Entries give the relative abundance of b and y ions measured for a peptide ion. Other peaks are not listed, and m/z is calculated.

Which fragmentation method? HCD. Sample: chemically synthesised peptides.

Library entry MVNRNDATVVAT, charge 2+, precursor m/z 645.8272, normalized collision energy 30
120.066 12 y1
191.103 22 y2
231.116 4 b2
290.171 4 y3
401.187 4 b7++
451.711 20 b8++
501.245 20 b9++
550.779 8 b10++
730.330 6 b6
801.367 9 b7
902.415 45 b8
1001.483 100 b9
1060.538 2 y10
1100.552 38 b10
1171.589 3 b11

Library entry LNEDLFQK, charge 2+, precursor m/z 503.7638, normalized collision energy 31
147.113 100 y1
228.134 52 b2
275.171 25 y2
357.177 9 b3
390.200 4 y6++
422.240 42 y3
447.222 17 y7++
472.204 7 b4
535.324 37 y4
585.288 16 b5
650.351 44 y5
779.393 80 y6
893.436 92 y7

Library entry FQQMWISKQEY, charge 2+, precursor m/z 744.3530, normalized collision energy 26
182.081 24 y1
276.134 100 b2
311.124 7 y2
404.193 74 b3
439.182 14 y3
525.266 2 b8++
535.233 28 b4
567.277 29 y4
589.295 21 b9++
606.790 8 y9++
653.816 38 b10++
654.309 96 y5
670.819 5 y10++
721.313 31 b5
767.393 50 y6
834.397 26 b6
921.429 9 b7
953.473 62 y7
1049.524 9 b8
1084.513 37 y8
1177.582 25 b9
1212.572 43 y9
1306.625 10 b10

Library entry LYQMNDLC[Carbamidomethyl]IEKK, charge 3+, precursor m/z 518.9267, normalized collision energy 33
147.113 44 y1
275.208 76 y2
277.155 41 b2
339.186 6 y5++
395.728 21 y6++
404.250 41 y3
405.213 24 b3
453.242 9 y7++
510.263 32 y8++
517.334 44 y4
536.254 3 b4
575.783 56 y9++
639.813 41 y10++
677.365 100 y5
704.834 6 b11++
721.344 62 y11++
765.324 15 b6
790.449 59 y6
905.476 41 y7
1019.519 79 y8
1150.559 65 y9

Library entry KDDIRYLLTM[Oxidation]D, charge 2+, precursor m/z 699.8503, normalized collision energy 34
134.045 11 y1
244.129 16 b2
281.080 100 y2
359.156 23 b3
382.128 67 y3
396.206 4 b6++
452.748 23 b7++
495.212 7 y4
509.290 21 b8++
559.814 23 b9++
628.341 24 b5
633.332 13 b10++
791.405 14 b6
904.489 51 b7
927.460 11 y7
1017.573 71 b8
1040.544 14 y8
1118.620 23 b9
1155.571 9 y9
1270.598 16 y10

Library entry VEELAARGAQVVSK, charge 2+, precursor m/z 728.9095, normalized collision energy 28
147.113 24 y1
229.118 21 b2
234.145 100 y2
333.213 42 y3
358.161 18 b3
432.282 13 y4
449.243 2 b9++
471.245 6 b4
493.791 3 y10++
513.272 51 b10++
542.282 6 b5
550.333 17 y11++
560.340 6 y5
562.807 37 b11++
612.341 7 b12++
614.854 43 y12++
655.857 7 b13++
679.375 14 y13++
688.399 8 y7
769.420 10 b7
844.500 3 y8
897.479 12 b9
915.537 10 y9
986.574 11 y10
1025.537 36 b10
1099.658 4 y11
1124.606 55 b11
1223.674 70 b12
1228.701 6 y12
1310.706 22 b13

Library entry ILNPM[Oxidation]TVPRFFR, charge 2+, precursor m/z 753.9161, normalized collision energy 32
175.119 5 y1
227.175 4 b2
341.218 2 b3
411.243 2 y6++
583.811 7 y9++
640.832 3 y10++
697.374 2 y11++
722.410 100 y5
1166.614 1 y9
1332.713 1 b11

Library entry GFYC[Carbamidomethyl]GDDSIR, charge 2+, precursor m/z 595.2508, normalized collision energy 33
175.119 13 y1
205.097 17 b2
288.203 3 y2
368.160 10 b3
375.235 21 y3
411.674 16 y7++
490.262 22 y4
493.206 15 y8++
605.289 11 y5
662.310 100 y6
822.341 97 y7
985.404 48 y8